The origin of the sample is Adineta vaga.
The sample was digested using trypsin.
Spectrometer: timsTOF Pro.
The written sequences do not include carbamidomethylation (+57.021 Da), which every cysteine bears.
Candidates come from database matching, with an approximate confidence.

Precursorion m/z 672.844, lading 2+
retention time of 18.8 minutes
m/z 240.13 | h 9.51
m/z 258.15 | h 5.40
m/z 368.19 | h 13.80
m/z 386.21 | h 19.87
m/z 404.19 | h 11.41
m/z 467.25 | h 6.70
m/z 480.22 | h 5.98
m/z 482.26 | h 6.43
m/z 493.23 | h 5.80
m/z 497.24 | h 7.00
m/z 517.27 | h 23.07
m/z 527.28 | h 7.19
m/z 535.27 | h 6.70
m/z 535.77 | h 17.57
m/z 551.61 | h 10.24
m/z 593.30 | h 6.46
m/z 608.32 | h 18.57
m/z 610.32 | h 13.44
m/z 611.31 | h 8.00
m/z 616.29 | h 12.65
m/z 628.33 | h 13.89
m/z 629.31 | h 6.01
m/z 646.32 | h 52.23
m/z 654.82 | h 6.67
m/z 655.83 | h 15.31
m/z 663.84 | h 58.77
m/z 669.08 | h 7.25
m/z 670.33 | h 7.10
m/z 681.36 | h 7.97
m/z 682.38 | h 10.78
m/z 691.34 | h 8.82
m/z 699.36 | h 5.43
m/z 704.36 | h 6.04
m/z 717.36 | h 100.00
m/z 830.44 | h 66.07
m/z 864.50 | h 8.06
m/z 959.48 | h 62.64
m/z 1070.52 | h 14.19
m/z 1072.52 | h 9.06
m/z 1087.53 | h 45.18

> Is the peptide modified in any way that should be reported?
The answer is no.

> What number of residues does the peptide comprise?
Its length is 11 residues.

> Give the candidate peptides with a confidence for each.
- EKQELAELNDR: very high, 99%

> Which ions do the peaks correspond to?
b2-H2O (240.13), b2 (258.15), b3-H2O (368.19), b3 (386.21), y3 (404.19), b4-H2O (497.24), y4 (517.27), y9-H2O(2+) (535.27), y9-NH3(2+) (535.77), y10(2+) (608.32), b5-H2O (610.32), b5-NH3 (611.31), b5 (628.33), y5 (646.32), parent-H2O(2+) (663.84), b6-H2O (681.36), b6 (699.36), y6 (717.36), y7 (830.44), y8 (959.48), y9-NH3 (1070.52), y9 (1087.53)